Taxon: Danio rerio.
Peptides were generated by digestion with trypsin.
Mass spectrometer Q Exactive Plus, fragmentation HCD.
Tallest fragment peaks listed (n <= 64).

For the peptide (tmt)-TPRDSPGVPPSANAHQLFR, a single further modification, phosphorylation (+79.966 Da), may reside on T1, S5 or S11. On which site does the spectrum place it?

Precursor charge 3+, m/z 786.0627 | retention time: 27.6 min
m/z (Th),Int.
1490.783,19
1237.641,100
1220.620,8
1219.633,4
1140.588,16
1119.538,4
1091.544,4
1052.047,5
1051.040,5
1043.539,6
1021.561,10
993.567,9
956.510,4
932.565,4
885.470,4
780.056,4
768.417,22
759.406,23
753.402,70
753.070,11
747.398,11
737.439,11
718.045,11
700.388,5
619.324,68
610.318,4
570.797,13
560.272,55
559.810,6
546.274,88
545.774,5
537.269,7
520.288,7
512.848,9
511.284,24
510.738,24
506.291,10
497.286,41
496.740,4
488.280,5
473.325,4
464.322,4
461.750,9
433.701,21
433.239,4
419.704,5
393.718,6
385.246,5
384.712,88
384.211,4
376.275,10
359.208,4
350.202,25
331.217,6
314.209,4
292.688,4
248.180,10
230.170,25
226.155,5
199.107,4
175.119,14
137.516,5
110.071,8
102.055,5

The location is S5: (tmt)-TPRDS(ph)PGVPPSANAHQLFR. Putting the modification on S5 matches b3^2+ at 292.688, b1 at 331.217 and b4^2+ at 350.202; putting it on T1 does not. Evidence: b8^2+ at 560.272, y11^2+ at 619.324 and y11 at 1237.641. Fits S5. Does not fit S11.

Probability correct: 99%
Ions assigned: y11 = 1237.641, b5-H3PO4^2+ = 384.712, precursor-H3PO4^3+ = 753.402, y11^2+ = 619.324, b8^2+ = 560.272, whole tag = 230.170, b4^2+ = 350.202, b8-H3PO4^2+ = 511.284, b7^2+ = 510.738, b5-H3PO4 = 768.417, b5^2+ = 433.701, y14 = 1490.783, y10 = 1140.588, y1 = 175.119, y10^2+ = 570.797, b8-H3PO4 = 1021.561, b7-H3PO4^2+ = 461.750, y11-NH3 = 1220.620, immonium H = 110.071, y9 = 1043.539, b1 = 331.217, b9-H3PO4^2+ = 559.810, y5 = 700.388, b8 = 1119.538, b3^2+ = 292.688, a8 = 1091.544, b6-H3PO4^2+ = 433.239, y11-H2O = 1219.633, precursor-H2O^3+ = 780.056, y11-H2O^2+ = 610.318, y8 = 956.510, y7 = 885.470